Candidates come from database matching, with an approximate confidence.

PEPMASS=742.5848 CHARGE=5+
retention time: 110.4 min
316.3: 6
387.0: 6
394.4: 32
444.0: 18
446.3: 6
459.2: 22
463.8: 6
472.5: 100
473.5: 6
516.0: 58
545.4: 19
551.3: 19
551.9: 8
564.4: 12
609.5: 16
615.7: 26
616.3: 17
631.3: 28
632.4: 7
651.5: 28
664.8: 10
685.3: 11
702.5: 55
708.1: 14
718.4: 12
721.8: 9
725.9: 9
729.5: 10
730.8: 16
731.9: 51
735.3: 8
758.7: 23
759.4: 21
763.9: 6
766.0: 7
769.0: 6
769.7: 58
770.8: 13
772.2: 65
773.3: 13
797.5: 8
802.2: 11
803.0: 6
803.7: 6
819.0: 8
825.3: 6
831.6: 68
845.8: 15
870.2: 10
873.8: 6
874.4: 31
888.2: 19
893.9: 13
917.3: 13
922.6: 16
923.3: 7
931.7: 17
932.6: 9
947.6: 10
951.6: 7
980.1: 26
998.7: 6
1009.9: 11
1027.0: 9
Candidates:
  (+229.16)-SAAPESPGYQWLSDGSGVFEIAEASGVRPGTK(+229.16) 0.99
Calculated mass: 3707.8837 Da
Bond coverage: 18 of 31
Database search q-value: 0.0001
Protein match: Heat shock protein 75 kDa, mitochondrial (Trap1, Q9CQN1)
Residues: 223-254
Species: Mus musculus
Measured neutral mass: 3707.888 Da
Residues the ladder does not order: S1-A3, P4-E5, G8-Y9, S13-S16, G17-V18, F19-E20, A22-E23, P29-K32
Matched peaks: 472.5: y7^2+, 831.6: y22^3+, 772.2: b6, 516.0: y8^2+, 769.7: y21^3+, 731.9: y20^3+, 394.4: y5^2+, 874.4: y23^3+, 651.5: y11^2+, 631.3: y4, 980.1: y26^3+, 459.2: b3, 551.3: y9^2+, 444.0: y6^2+, 931.7: b16^2+, 708.1: y12^2+, 773.3: b6 M+1, 1009.9: b18^2+, 685.3: b5, 947.6: y25^3+, 951.6: b17-H2O^2+, 632.4: y4 M+1, 316.3: y4^2+

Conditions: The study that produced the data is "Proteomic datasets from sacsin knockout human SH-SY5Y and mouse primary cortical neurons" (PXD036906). The sample was prepared from Mus musculus. Enzymatic digestion was performed using trypsin. Fragmentation type: CID. Low-resolution MS/MS; allow 0.5 m/z on fragment masses.